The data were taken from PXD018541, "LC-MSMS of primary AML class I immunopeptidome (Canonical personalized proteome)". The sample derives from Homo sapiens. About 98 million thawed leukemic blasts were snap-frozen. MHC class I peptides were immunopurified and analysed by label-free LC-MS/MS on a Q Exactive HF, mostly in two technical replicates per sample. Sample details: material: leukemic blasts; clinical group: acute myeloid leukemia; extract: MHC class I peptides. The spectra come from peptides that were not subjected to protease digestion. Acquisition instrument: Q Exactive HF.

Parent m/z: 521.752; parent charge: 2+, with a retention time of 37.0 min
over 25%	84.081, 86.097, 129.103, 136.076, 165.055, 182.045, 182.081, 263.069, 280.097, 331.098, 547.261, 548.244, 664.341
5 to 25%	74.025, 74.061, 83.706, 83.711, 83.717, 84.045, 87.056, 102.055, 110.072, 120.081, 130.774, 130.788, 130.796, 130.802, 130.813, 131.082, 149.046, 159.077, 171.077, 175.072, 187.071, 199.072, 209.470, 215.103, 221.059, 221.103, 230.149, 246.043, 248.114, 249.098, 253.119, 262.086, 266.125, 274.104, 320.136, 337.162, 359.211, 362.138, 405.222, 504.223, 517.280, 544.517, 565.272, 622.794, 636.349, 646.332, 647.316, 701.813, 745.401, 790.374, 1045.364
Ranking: {"QHALDVVNM(+15.99)": "99%"}
Chemical formula: C43H71N13O15S | Monoisotopic mass: 1041.4913 Da | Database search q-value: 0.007 | From protein: Tetratricopeptide repeat protein 7A (TTC7A, Q9ULT0) | Organism: Homo sapiens
Peaks accounted for: 84.045 [imm Q-NH3], 86.097 [imm L/I], 87.056 [imm N], 102.055 [y(1)-CH4SO], 110.072 [imm H], 248.114 [b(2)-H2O], 249.098 [b(2)-NH3], 262.086 [y(2)-H2O], 263.069 [y(2)-NH3], 266.125 [b(2)], 280.097 [y(2)], 320.136 [b(3)-NH3], 337.162 [b(3)], 362.138 [y(3)-NH3], 547.261 [b(5)-H2O], 548.244 [b(5)-NH3], 565.272 [b(5)], 636.349 [a(6)], 646.332 [b(6)-H2O], 647.316 [b(6)-NH3], 664.341 [b(6)], 745.401 [b(7)-H2O]